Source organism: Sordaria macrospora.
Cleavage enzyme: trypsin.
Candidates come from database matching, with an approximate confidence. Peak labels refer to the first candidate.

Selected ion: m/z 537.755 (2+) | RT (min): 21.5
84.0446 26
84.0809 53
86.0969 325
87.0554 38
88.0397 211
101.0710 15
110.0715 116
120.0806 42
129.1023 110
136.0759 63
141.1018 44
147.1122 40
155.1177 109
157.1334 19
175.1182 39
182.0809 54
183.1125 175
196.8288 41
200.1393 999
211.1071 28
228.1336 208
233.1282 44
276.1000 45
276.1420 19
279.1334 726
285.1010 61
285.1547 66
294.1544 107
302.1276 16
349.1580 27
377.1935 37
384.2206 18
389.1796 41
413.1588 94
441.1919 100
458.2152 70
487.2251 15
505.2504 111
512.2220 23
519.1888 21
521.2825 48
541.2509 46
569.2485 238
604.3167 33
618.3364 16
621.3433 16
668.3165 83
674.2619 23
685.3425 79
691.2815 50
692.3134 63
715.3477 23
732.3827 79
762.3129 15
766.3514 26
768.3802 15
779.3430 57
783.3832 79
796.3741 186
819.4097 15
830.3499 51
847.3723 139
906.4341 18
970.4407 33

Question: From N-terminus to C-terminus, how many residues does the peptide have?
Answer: Length: 9 residues.

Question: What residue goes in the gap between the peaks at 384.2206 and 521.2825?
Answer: The match is histidine (H): gap 137.0619, residue mass 137.0589.

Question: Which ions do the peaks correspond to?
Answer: a2 at 200.14, y2 at 279.13, immonium L/I at 86.10, b2 at 228.13, b7 at 796.37, y7 at 847.37, immonium H at 110.07, internal-GVH at 294.15, internal-GVHM[Oxidation] at 441.19, internal-HM[Oxidation]Q at 413.16, b6 at 668.32, b3 at 285.15, immonium Y at 136.08, internal-HM[Oxidation] at 285.10, b7-NH3 at 779.34, y1 at 182.08, y7-NH3 at 830.35, y5 at 691.28, b5 at 521.28, internal-M[Oxidation]Q at 276.10, y3-H2O at 389.18, a1 at 87.06, b6-CH4SO at 604.32, b2-NH3 at 211.11, immonium Q-NH3 at 84.04, y5-NH3 at 674.26, b4 at 384.22, a7 at 768.38, immonium Q at 101.07

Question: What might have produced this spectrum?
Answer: NLGVHM[Oxidation]QPY - secure

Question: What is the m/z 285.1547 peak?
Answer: m/z 285.1547 is identified as b3, representing the first 3 residues (NLG), charge 1+.

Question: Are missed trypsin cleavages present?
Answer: No.